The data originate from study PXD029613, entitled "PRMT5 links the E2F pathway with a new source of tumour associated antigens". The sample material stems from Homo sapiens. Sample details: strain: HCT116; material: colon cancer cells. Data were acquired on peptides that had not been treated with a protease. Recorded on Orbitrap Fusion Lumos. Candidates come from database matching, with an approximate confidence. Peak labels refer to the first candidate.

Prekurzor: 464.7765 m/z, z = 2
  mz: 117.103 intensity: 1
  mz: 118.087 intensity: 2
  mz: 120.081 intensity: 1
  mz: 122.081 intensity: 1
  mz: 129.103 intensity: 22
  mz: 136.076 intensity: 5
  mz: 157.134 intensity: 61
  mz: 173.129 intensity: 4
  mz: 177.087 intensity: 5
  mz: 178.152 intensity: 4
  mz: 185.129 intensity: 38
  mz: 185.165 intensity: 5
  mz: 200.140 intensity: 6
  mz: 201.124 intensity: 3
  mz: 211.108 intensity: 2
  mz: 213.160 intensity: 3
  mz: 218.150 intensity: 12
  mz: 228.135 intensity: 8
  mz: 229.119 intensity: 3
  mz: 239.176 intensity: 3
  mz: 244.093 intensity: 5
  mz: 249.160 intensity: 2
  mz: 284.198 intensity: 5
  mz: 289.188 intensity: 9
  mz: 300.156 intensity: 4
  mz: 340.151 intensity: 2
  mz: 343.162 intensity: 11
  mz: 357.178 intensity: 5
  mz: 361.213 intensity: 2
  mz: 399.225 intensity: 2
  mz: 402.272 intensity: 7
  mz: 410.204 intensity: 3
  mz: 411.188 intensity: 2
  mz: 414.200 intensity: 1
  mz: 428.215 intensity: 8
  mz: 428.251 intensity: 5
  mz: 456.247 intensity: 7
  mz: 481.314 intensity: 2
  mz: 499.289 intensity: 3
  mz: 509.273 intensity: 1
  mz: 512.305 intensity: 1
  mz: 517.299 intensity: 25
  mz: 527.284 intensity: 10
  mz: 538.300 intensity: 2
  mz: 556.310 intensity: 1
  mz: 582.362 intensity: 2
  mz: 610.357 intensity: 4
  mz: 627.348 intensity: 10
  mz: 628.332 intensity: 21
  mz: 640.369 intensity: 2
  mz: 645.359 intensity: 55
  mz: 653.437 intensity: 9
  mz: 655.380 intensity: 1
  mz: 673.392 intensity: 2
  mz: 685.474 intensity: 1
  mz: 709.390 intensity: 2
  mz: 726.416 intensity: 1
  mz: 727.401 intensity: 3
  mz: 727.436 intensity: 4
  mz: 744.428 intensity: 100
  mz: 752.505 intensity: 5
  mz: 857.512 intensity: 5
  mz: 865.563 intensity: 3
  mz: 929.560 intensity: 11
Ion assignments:
218.150  y(2)
289.188  y(3)
402.272  y(4)
517.299  y(5)
645.359  y(6)
744.428  y(7)
857.512  y(8)
185.129  b(2)
284.198  b(3)
527.284  b(5)
640.369  b(6)
200.140  y(2)-H2O
201.124  y(2)-NH3
499.289  y(5)-H2O
627.348  y(6)-H2O
628.332  y(6)-NH3
726.416  y(7)-H2O
727.401  y(7)-NH3
509.273  b(5)-H2O
157.134  a(2)
185.165  internal-LV-CO
213.160  internal-LV
228.135  internal-VQ
229.119  internal-DL
244.093  internal-QD
300.156  internal-DLA
343.162  internal-VQD
357.178  internal-QDL
428.215  internal-QDLA
428.251  internal-DLAK
456.247  internal-LVQD
Peptide: ALVQDLAKA [99%]
Mods: none
Precursor error: -0.5 ppm
Explained intensity: 79%
From protein: G2/mitotic-specific cyclin-B1 (CCNB1, P14635)
Location: 421-429
Protein's organism: Homo sapiens
Stretches of unproven order: K8-A9